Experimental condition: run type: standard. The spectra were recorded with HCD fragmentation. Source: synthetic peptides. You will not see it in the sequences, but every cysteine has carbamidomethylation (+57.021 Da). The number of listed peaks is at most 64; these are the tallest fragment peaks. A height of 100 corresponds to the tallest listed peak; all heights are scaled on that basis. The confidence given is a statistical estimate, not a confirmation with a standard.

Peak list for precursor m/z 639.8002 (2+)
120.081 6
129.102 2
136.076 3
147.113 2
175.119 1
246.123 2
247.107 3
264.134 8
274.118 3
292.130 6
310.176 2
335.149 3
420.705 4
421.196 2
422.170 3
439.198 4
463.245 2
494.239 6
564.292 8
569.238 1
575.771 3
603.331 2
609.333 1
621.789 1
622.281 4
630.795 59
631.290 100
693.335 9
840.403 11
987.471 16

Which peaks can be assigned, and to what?
175.119 -> y1 | 335.149 -> y2 | 463.245 -> y3 | 564.292 -> y4 | 693.335 -> y5 | 840.403 -> y6 | 420.705 -> y6++ | 987.471 -> y7 | 494.239 -> y7++ | 575.771 -> y8++ | 292.130 -> b2 | 439.198 -> b3 | 274.118 -> b2-H2O | 422.170 -> b3-NH3 | 569.238 -> b4-NH3 | 264.134 -> a2 | 630.795 -> parent-H2O++ | 631.290 -> parent-NH3++ | 120.081 -> immonium F | 136.076 -> immonium Y

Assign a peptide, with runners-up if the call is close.
QYFFETKCR
Estimated confidence: 0.99